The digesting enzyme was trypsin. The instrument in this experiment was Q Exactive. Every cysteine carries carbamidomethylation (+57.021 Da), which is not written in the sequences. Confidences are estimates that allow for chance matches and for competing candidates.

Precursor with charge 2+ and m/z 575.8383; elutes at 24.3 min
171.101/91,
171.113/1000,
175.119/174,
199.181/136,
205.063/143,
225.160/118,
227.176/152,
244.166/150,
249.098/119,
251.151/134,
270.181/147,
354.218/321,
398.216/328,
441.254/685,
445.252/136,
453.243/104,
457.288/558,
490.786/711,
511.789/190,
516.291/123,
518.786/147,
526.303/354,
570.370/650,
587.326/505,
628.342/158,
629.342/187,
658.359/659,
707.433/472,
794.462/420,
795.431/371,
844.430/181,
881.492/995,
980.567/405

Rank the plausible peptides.
VAVSSHLGRPK 0.99

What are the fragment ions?
ion	m/z
b(2)	171.113
y(2)	244.166
int(HL)	251.151
b(3)	270.181
y(6)^2	354.218
y(8)^2	441.254
b(9)-H2O^2	445.252
y(4)	457.288
y(9)^2	490.786
y(10)^2	526.303
y(5)	570.370
y(6)	707.433
y(7)	794.462
y(8)	881.492
y(9)	980.567

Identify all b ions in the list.
b2 and b3.